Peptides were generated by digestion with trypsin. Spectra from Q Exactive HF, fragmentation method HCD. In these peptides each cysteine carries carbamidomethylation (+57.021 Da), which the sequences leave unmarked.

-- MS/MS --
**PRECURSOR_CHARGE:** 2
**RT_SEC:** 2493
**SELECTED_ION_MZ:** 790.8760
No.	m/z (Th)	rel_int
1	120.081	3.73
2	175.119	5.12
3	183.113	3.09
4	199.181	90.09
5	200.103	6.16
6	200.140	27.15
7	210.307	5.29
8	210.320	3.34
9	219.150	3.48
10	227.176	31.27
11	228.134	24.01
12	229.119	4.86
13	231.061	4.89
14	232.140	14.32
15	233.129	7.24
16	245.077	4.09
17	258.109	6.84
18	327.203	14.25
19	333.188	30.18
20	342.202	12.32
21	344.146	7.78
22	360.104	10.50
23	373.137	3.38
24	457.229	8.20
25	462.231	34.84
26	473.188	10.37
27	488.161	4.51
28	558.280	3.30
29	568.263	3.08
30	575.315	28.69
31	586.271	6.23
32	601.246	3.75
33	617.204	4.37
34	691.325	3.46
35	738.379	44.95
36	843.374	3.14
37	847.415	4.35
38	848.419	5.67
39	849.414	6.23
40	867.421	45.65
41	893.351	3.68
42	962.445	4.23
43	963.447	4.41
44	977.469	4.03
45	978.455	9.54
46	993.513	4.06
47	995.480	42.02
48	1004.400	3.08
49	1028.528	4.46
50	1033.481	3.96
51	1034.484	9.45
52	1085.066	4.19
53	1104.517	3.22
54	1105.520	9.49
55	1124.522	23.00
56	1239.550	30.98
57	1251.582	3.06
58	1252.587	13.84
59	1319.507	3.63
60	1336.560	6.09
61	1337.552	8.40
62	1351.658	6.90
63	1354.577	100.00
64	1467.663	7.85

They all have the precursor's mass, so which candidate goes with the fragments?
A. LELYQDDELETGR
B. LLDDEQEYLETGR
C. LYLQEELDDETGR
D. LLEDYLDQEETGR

The answer is LLDDEQEYLETGR, option B. Per candidate, the matched b and y ions number 6 for A, 17 for B, 5 for C and 7 for D.

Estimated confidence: 0.99
Annotation:
y1: 175.119
a2: 199.181
b2: 227.176
LD internal: 229.119
DD internal: 231.061
y2: 232.140
DE internal: 245.077
EQ internal: 258.109
y3: 333.188
b3: 342.202
LDD internal: 344.146
DDE internal: 360.104
DEQ internal: 373.137
b4: 457.229
y4: 462.231
LDDE internal: 473.188
DDEQ internal: 488.161
a5: 558.280
b5-18: 568.263
y5: 575.315
b5: 586.271
y6: 738.379
b7: 843.374
y7-18: 849.414
y7: 867.421
y8-18: 977.469
y8-17: 978.455
y8: 995.480
y9: 1124.522
y10: 1239.550
y11-18: 1336.560
y11-17: 1337.552
y11: 1354.577
y12: 1467.663